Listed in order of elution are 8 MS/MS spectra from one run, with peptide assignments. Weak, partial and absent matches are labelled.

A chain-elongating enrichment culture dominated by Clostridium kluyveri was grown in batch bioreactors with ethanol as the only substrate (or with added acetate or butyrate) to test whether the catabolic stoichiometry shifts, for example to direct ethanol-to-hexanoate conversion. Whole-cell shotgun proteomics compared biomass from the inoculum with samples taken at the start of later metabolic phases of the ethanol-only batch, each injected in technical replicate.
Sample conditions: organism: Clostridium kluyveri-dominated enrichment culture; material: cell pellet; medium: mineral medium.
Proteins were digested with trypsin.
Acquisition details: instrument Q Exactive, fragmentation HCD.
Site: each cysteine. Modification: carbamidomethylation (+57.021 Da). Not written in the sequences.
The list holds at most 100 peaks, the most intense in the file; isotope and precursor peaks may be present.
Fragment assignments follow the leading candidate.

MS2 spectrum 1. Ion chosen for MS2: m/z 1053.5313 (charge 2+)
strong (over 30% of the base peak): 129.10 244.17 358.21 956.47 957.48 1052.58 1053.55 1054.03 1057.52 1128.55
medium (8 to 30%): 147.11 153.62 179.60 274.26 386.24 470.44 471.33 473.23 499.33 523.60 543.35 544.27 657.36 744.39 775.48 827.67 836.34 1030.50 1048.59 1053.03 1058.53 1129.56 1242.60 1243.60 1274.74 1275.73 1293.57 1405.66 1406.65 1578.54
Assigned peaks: y9 = 956.47, y1-H2O = 129.10, y2 = 244.17, y9 iso1 = 957.48, y3 = 358.21, y11 = 1128.55, y10 = 1057.52, y4 = 473.23, y12 = 1242.60, y6 = 657.36, y1 = 147.11, y11 iso1 = 1129.56, b4 = 386.24, y5 = 544.27, y13 = 1405.66, y10 iso1 = 1058.53, parent(2+) = 1053.03, b5 = 499.33, y12 iso1 = 1243.60, a5 = 471.33
ID: LKSGISNYNATPSDIADNPK selected as M+1 (confidence 98%)
PTMs: none
Theoretical neutral mass: 2104.0437 Da
Precursor neutral mass: 2105.048 Da (M+1 peak)
Order not fixed by the main ion series: L1-G4, S6-N7, P12-D14

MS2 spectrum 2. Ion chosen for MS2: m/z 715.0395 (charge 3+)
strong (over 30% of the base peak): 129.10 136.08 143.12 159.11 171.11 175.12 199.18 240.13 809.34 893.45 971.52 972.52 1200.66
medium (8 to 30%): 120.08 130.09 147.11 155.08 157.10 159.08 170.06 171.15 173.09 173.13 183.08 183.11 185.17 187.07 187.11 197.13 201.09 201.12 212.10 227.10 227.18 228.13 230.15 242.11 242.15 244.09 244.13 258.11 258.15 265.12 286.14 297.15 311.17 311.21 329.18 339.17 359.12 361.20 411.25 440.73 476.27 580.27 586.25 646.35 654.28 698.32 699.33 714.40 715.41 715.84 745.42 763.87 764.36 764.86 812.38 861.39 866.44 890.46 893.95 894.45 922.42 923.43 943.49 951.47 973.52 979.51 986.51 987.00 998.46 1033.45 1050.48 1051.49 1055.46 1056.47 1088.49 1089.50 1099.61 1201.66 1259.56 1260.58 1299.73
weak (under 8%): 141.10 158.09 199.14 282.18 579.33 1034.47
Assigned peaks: y9 = 971.52, a2 = 143.12, y9 iso1 = 972.52, b3-H2O = 240.13, y1 = 175.12, b2 = 171.11, y17(2+) = 893.45, y11 = 1200.66, b3 = 258.15, y17(2+) iso1 = 893.95, int QVT-H2O = 311.17, y11 iso1 = 1201.66, int GAD = 244.09, int DDQ = 359.12, y6 = 646.35, y17(2+) iso2 = 894.45, y10 = 1099.61, int VGA = 228.13, y9 iso2 = 973.52, int EVG = 286.14, int QVT = 329.18, y7 = 745.42, a3 = 230.15, int SVG = 244.13, y19(2+) = 986.51, y19(2+) iso1 = 987.00, y12 = 1299.73, y1-NH3 = 158.09
ID: GLSVGADDQVTKPEVGTLAER selected as M+1 (confidence 99%)
PTMs: none
Theoretical neutral mass: 2141.0964 Da
Precursor neutral mass: 2142.097 Da (M+1 peak)
Order not fixed by the main ion series: G1-L2, G5-Q9, P13-E14, G16-E20

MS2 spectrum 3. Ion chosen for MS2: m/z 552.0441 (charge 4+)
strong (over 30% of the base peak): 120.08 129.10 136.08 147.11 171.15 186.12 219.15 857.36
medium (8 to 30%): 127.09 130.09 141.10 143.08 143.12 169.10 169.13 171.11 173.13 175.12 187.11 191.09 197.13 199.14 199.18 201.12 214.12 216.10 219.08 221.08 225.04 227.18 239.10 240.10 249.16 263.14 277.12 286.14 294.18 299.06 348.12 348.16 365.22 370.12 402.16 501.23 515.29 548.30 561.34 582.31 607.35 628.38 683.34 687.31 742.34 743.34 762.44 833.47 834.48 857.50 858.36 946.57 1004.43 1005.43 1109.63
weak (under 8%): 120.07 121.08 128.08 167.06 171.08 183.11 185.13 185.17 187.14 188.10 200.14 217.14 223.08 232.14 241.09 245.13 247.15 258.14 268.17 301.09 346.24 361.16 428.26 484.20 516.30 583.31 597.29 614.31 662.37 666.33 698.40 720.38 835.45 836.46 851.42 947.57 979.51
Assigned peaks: F immonium = 120.08, y1-H2O = 129.10, y1 = 147.11, y1-NH3 = 130.09, y5 = 561.34, y3 = 365.22, b2 = 216.10, b4 = 402.16, int DAV = 286.14, y2 = 294.18, b5 = 501.23, y3(2+) = 183.11, F immonium iso1 = 121.08, a2 = 188.10, int PVA = 268.17, y7 iso1 = 836.46, y7 = 835.45, int IGS = 258.14, b6-NH3 = 597.29, b5-NH3 = 484.20, y6 = 698.40, b6 = 614.31
ID: NTDAVLIIGSNAAEHHPVAFK selected as M+1 (confidence 98%)
PTMs: none
Theoretical neutral mass: 2203.1386 Da
Precursor neutral mass: 2204.147 Da (M+1 peak)
Order not fixed by the main ion series: N1-T2, D3-A4, I7-E14, P17-V18

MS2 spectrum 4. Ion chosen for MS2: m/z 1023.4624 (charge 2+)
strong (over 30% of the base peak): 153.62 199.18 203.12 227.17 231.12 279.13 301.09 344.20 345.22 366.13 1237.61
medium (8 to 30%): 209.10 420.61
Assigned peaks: nothing assigned
ID: no reliable match
Precursor neutral mass: 2044.910 Da

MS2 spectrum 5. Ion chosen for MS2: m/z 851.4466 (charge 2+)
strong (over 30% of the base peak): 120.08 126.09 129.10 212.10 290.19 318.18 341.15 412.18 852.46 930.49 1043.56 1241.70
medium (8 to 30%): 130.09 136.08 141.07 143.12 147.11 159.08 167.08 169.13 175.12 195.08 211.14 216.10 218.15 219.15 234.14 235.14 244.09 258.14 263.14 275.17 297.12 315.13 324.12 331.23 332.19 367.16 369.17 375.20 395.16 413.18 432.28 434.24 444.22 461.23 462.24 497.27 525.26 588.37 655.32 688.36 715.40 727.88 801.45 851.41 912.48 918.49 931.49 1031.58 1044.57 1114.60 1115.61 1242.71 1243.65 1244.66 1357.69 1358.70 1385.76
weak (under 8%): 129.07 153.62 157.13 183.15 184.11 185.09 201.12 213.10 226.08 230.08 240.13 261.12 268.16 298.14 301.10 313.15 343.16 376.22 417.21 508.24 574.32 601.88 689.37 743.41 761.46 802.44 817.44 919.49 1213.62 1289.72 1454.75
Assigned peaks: F immonium = 120.08, y9 = 930.49, int PNEA = 412.18, int PNE = 341.15, y10 = 1043.56, y1-H2O = 129.10, y1 = 147.11, y4 = 332.19, y11 = 1114.60, y7 = 688.36, y9 iso1 = 931.49, int EGG = 244.09, y8 = 801.45, y10 iso1 = 1044.57, int NEA = 315.13, a2 = 219.15, y11 iso1 = 1115.61, y12 = 1243.65, y1-NH3 = 130.09, y5 = 461.23, y14(2+) = 727.88, int PNEAI = 525.26, y12 iso1 = 1244.66, y3 = 275.17, y2 = 218.15, y3-NH3 = 258.14, int PNEA iso1 = 413.18, y13 = 1357.69, y13 iso1 = 1358.70, int NEA-H2O = 297.12, y9-H2O = 912.48, y2-NH3 = 201.12, y6 = 574.32, y7 iso1 = 689.37, y14 = 1454.75, int EGG-H2O = 226.08
ID: FVPNEAIEINLEGGAK selected as M+1 (confidence 99%)
PTMs: none
Theoretical neutral mass: 1699.8781 Da
Precursor neutral mass: 1700.879 Da (M+1 peak)
Order not fixed by the main ion series: F1-V2

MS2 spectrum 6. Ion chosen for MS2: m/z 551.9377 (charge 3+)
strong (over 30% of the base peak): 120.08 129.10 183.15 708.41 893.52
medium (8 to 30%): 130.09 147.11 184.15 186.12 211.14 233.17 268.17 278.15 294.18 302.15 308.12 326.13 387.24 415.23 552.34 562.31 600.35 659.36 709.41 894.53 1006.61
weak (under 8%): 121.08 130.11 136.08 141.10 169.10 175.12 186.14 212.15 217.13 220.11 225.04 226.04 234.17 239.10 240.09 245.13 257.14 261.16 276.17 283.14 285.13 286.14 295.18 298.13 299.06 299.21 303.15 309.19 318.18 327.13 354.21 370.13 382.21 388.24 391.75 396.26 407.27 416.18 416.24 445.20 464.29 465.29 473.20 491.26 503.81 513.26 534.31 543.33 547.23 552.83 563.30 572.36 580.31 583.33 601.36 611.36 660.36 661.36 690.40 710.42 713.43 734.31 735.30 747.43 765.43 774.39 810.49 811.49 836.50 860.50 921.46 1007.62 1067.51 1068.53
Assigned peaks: F immonium = 120.08, y1-H2O = 129.10, a2 = 233.17, y1 = 147.11, y1-NH3 = 130.09, int GMH = 326.13, y6 = 659.36, y2 = 278.15, y5 = 562.31, int PAN = 283.14, F immonium iso1 = 121.08, y6 iso1 = 660.36, int PANV = 382.21, y8 = 921.46, int GMHF = 473.20, y9 = 1068.53, y1-H2O iso1 = 130.11, a2 iso1 = 234.17, b2 = 261.16, b3 = 318.18, int GMH iso1 = 327.13, y7 = 774.39, int HFFN[Deamidated] = 547.23, y4 = 491.26, y6 iso2 = 661.36, int MHF = 416.18
ID: FIGMHFFN[Deamidated]PANVMK (confidence 99%)
PTMs: deamidation on N8
Theoretical neutral mass: 1652.7843 Da
Mass error: +4.2 ppm
Precursor neutral mass: 1652.791 Da
Order not fixed by the main ion series: F1-I2, M4-H5, N11-V12

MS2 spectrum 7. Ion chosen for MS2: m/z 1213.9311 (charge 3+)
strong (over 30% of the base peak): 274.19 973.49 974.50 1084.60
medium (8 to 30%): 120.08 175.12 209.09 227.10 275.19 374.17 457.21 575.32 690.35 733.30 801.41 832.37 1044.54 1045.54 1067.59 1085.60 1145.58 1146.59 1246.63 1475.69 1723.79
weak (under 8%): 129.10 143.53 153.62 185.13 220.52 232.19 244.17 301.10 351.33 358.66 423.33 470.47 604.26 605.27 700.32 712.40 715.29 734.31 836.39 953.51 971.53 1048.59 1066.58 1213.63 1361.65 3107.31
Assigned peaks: y9 = 973.49, y2 = 274.19, y9 iso1 = 974.50, b11 = 1084.60, y10 = 1044.54, y5 = 575.32, int PEFTEE = 733.30, b11 iso1 = 1085.60, int PE = 227.10, y6 = 690.35, y11 = 1145.58, y1 = 175.12, y12 = 1246.63, int PEF = 374.17, y11 iso1 = 1146.59, b11-H2O iso1 = 1067.59, y16 = 1723.79, y10 iso1 = 1045.54, y14 = 1475.69, F immonium = 120.08, y2 iso1 = 275.19, int PEFTEE iso1 = 734.31, b11-H2O = 1066.58, y13 = 1361.65, int PEFTE = 604.26, b7 = 712.40, int PEFTE iso1 = 605.27, b10-H2O = 953.51
ID: GILNADKASTIPEFTEEVTFNDTTAPSVDSVDVR selected as M+1 (confidence 90%)
PTMs: none
Theoretical neutral mass: 3637.7635 Da
Precursor neutral mass: 3638.771 Da (M+1 peak)
Order not fixed by the main ion series: G1-K7, A8-I11, P12-V18, T19-F20, P26-V28, S30-D32

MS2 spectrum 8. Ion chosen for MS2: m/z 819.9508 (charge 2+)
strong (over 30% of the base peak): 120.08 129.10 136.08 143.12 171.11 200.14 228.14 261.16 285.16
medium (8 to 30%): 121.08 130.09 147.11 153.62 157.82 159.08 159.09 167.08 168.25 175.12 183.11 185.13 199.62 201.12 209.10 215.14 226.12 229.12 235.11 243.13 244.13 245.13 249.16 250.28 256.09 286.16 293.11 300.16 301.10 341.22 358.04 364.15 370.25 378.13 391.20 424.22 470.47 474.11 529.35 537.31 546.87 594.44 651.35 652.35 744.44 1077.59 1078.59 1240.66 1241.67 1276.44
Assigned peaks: b3 = 285.16, a2 = 143.12, int IN-CO = 200.14, Y immonium = 136.08, b2 = 171.11, y1-H2O = 129.10, y2 = 261.16, int IN = 228.14, y10 = 1240.66, y5 = 651.35, y3 = 424.22, y9 = 1077.59, int NIY = 391.20, y9 iso1 = 1078.59, y1 = 147.11, y4 = 537.31, y10 iso1 = 1241.67, int YE = 293.11, int YEA = 364.15, y2-NH3 = 244.13, int INI = 341.22, b3 iso1 = 286.16, y1-NH3 = 130.09, int AL = 185.13, y5 iso1 = 652.35
ID: GINIYEALINLYNK selected as M+1 (confidence 99%)
PTMs: none
Theoretical neutral mass: 1636.8825 Da
Precursor neutral mass: 1637.887 Da (M+1 peak)
Order not fixed by the main ion series: G1-I2, E6-I9